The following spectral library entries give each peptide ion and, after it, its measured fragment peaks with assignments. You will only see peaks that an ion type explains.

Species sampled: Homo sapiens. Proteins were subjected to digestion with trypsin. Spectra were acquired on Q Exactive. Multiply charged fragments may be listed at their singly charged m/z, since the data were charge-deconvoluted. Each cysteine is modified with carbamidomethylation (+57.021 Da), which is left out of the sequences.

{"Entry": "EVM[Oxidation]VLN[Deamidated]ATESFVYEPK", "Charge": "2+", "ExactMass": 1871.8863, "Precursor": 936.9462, "ions": [[120.082, 11, "Imm-F"], [129.103, 10, "y1-H2O"], [130.088, 4, "y1-NH3"], [136.077, 9, "Imm-Y"], [147.114, 9, "y1"], [201.125, 9, "a2"], [219.118, 18, "int. VM[Oxidation]-CO"], [226.156, 4, "y2-H2O"], [229.120, 10, "b2"], [244.168, 29, "y2"], [247.113, 13, "int. VM[Oxidation]"], [312.157, 5, "b3-CH4SO"], [355.201, 14, "y3-H2O"], [358.146, 100, "b3-H2O"], [360.197, 6, "int. M[Oxidation]VL"], [376.157, 46, "b3"], [457.215, 11, "b4-H2O"], [475.226, 9, "b4"], [536.277, 16, "y4"], [635.346, 7, "y5"], [643.312, 6, "y11^2+"], [782.417, 5, "y6"], [869.447, 8, "y7"], [998.497, 5, "y8"], [1099.543, 11, "y9"], [1170.578, 9, "y10"], [1285.607, 31, "y11"], [1398.690, 16, "y12"], [1497.759, 4, "y13"]]}
Reliability: very high

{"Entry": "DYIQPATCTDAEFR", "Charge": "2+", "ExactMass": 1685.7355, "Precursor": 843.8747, "ions": [[120.082, 31, "Imm-F"], [136.077, 34, "Imm-Y"], [141.103, 8, "int. PA-CO"], [158.093, 8, "y1-NH3"], [169.098, 12, "int. PA"], [175.120, 36, "y1"], [217.083, 8, "int. TD"], [242.152, 40, "int. IQ"], [251.105, 46, "a2"], [279.099, 43, "b2"], [322.187, 10, "y2"], [392.186, 5, "b3"], [522.269, 13, "y4"], [637.305, 10, "y5"], [639.289, 8, "y11-H2O^2+"], [738.356, 8, "y6"], [786.376, 6, "y13^2+"], [898.377, 7, "y7"], [999.417, 8, "y8"], [1167.517, 100, "y10"]]}
Reliability: very high

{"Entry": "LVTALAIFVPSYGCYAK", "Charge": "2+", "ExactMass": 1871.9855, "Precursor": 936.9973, "ions": [[120.082, 31, "Imm-F"], [129.103, 13, "y1-H2O"], [136.077, 18, "Imm-Y"], [147.114, 9, "y1"], [185.166, 14, "a2"], [201.124, 15, "y2-NH3"], [213.161, 13, "b2"], [286.177, 14, "int. TAL"], [296.199, 10, "b3-H2O"], [357.216, 9, "int. TALA"], [367.238, 11, "b4-H2O"], [385.248, 12, "b4"], [541.244, 19, "y4"], [598.269, 18, "y5"], [761.337, 12, "y6"], [945.421, 100, "y8"], [1044.480, 15, "y9"], [1191.554, 25, "y10"], [1304.644, 9, "y11"]]}
Reliability: very high